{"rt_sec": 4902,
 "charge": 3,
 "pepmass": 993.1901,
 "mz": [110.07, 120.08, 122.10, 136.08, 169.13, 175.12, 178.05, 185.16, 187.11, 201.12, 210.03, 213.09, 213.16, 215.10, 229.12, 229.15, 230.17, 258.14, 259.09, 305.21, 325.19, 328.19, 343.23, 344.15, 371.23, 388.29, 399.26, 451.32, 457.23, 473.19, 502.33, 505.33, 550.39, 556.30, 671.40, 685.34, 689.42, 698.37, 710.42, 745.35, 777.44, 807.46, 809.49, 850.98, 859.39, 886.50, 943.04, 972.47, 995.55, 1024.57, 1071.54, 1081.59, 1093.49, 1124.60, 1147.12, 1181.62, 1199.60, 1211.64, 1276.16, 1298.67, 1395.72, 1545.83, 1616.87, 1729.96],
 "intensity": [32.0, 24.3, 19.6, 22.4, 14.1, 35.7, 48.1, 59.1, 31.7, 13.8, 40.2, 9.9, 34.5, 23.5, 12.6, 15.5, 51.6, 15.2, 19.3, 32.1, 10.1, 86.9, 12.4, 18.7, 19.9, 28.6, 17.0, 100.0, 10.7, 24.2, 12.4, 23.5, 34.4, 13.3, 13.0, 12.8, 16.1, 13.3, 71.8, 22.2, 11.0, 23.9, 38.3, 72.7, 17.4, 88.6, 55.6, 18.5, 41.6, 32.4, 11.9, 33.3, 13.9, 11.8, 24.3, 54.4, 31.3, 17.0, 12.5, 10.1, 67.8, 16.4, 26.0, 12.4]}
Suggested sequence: LVDVEEMNYLASK(tmtpro)GEGEVC(cam)VK(tmtpro)
Match confidence: near certain
Formula: C117[13C]14H215N27[15N]4O42S2
Precursor mass error: +1.7 ppm
Matched intensity: 61%
Cleavages seen: 18 of 20
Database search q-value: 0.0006
Source protein: Long-chain-fatty-acid--CoA ligase 1 (Acsl1, P41216)
Residues: 492-512
Protein's organism: Mus musculus
Measured neutral mass: 2976.548 Da
Fragment ions:
451.32 y1
550.39 y2
710.42 y3
809.49 y4
995.55 y6
1124.60 y7
1181.62 y8
807.46 y9++
850.98 y10++
886.50 y11++
943.04 y12++
1024.57 y13++
1081.59 y14++
1147.12 y15++
1211.64 y16++
1276.16 y17++
213.16 b2
328.19 b3
556.30 b5
685.34 b6
1093.49 b9
185.16 a2
187.11 int. VD-CO
201.12 int. VE-CO
215.10 int. VD
229.12 int. VE
259.09 int. EE
344.15 int. DVE
473.19 int. DVEE
136.08 imm. Y
305.21 intact tag

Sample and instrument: Species listed for the study: Acyrthosiphon pisum and Mus musculus. Sample details: material: tissue membrane protein fraction (pooled TMT mix of six tissues); tmt channels: kidney, heart, brain, liver, brown adipose tissue, white adipose tissue (2 replicates each), tissue mixture; extract: SDC-ACE enriched de-palmitoylated peptides; method: TMTpro labelling, high pH RP fractionation, Orbitrap Exploris 480, HCD; fraction: high pH fraction 04. Digest: trypsin. Ions fragmented via HCD.